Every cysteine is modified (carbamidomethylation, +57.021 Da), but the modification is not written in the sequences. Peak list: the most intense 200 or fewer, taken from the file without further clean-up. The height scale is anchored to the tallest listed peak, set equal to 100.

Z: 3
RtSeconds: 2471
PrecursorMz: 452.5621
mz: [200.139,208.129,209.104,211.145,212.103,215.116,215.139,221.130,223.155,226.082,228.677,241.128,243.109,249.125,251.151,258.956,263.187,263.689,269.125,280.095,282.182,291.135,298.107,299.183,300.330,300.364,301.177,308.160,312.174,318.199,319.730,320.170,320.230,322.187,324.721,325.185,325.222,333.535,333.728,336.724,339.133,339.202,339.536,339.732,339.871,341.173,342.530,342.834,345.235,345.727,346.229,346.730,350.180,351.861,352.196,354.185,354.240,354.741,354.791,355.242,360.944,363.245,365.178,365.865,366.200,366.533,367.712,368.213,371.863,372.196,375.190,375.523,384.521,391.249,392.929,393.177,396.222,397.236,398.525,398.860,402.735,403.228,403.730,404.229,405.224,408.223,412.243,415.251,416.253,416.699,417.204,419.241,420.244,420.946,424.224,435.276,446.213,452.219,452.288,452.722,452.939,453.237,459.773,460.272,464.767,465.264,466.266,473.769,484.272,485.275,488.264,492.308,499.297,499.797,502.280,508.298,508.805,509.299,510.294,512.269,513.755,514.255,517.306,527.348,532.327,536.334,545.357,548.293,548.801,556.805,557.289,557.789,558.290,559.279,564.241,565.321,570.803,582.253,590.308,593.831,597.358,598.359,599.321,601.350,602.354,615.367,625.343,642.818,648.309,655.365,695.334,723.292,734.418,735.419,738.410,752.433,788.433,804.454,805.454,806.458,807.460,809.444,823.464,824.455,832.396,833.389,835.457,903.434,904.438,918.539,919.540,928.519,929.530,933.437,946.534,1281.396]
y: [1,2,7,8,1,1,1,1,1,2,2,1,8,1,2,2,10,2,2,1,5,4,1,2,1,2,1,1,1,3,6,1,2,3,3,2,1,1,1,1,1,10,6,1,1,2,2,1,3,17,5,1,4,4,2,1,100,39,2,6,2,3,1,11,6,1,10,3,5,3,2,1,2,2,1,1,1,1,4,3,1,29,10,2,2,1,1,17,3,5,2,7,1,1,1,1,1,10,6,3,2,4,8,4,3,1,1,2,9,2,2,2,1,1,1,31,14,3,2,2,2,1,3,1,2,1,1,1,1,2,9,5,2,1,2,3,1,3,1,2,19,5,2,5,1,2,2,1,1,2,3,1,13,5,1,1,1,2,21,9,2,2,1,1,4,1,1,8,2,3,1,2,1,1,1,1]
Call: AGNPIAHIS(+79.97)PHR(+6.02) (99%)
Modified residues: phosphorylation on S9 and a heavy SILAC label on R12 | Molecular formula: C49[13C]6H89N20O18P | Monoisotopic mass: 1354.6603 Da | Error: +3.1 ppm | Share of listed intensity explained: 45% | Cleavages seen: 8 of 11 | Protein match: Mitogen-activated protein kinase kinase kinase kinase 1 (MAP4K1, Q92918) | Position in protein: 578-589 | Species: Homo sapiens | Measured neutral mass: 1354.664 Da | Residues the ladder does not order: G2-N3, P4-I5, H11-R12
Fragment matches: 318.199 [y2 +HR(+6.02)], 415.251 [y3 +P], 208.129 [y3²⁺], 582.253 [y4 +S(+79.97)], 695.334 [y5 +I], 832.396 [y6 +H], 416.699 [y6²⁺], 903.434 [y7 +A], 557.289 [y9²⁺ +PI], 371.863 [y9³⁺], 642.818 [y11²⁺ +GN], 243.109 [b3 +AGN], 301.177 [y2-NH3], 484.272 [y4-H3PO4], 564.241 [y4-H2O], 597.358 [y5-H3PO4], 299.183 [y5-H3PO4²⁺], 734.418 [y6-H3PO4], 367.712 [y6-H3PO4²⁺], 805.454 [y7-H3PO4], 403.228 [y7-H3PO4²⁺], 918.539 [y8-H3PO4], 459.773 [y8-H3PO4²⁺], 508.298 [y9-H3PO4²⁺], 565.321 [y10-H3PO4²⁺], 593.831 [y11-H3PO4²⁺], 226.082 [b3-NH3], 215.116 [a3], 209.104 [internal-AH], 211.145 [internal-PI], 212.103 [internal-NP], 223.155 [internal-HI-CO], 251.151 [internal-HI], 269.125 [internal-GNP], 282.182 [internal-PIA], 322.187 [internal-IAH], 325.185 [internal-NPI], 419.241 [internal-PIAH], 435.276 [internal-IAHI], 532.327 [internal-PIAHI], 368.213 [y6-H3PO4²⁺ iso1], 372.196 [y9³⁺ iso1], 403.730 [y7-H3PO4²⁺ iso1], 404.229 [y7-H3PO4²⁺ iso2], 416.253 [y3 iso1], 417.204 [y6²⁺ iso1], 420.244 [internal-PIAH iso1], 460.272 [y8-H3PO4²⁺ iso1], 485.275 [y4-H3PO4 iso1], 508.805 [y9-H3PO4²⁺ iso1], 557.789 [y9²⁺ iso1], 558.290 [y9²⁺ iso2], 598.359 [y5-H3PO4 iso1], 735.419 [y6-H3PO4 iso1], 806.458 [y7-H3PO4 iso1], 807.460 [y7-H3PO4 iso2], 904.438 [y7 iso1], 919.540 [y8-H3PO4 iso1]

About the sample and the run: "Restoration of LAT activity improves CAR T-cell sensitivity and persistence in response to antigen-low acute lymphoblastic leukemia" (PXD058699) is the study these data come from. Organism of origin: Homo sapiens. The sample: strain: Jurkat (CD22BBz CAR clone) co-incubated with NALM6; material: cells; time: 15 min co-incubation; extract: phosphopeptides (TiO2 and Fe-NTA enrichment); fraction: high pH fraction 11. The protease used was trypsin. Instrument and fragmentation method: Q Exactive HF-X, HCD.